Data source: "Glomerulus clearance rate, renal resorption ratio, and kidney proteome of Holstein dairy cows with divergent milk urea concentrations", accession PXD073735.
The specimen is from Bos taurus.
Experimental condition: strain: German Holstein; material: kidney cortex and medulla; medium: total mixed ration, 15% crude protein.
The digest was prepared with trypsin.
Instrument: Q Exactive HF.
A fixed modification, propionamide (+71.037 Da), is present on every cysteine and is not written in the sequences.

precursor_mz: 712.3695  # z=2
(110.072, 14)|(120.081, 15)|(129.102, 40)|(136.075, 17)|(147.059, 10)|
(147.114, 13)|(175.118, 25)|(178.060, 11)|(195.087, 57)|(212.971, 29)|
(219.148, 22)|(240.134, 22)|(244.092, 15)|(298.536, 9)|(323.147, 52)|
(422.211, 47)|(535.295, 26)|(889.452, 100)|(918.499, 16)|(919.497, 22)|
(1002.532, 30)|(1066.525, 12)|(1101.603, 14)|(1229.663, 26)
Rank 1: GHQVIPAAQEAFR (confidence 90%)
Modified residues: none
Chemical formula: C63H98N20O18
Monoisotopic mass: 1422.7368 Da
Error: -8.7 ppm
Explained intensity: 66%
Backbone bonds with an ion: 5 of 12
Precursor neutral mass: 1422.724 Da
Assigned peaks:
mz,ion
110.07,imm. H
120.08,imm. F
175.12,y1+
195.09,b2+
240.13,int(PAA)
323.15,b3+
422.21,b4+
535.30,b5+
889.45,y8+
1002.53,y9+
1101.60,y10+
1229.66,y11+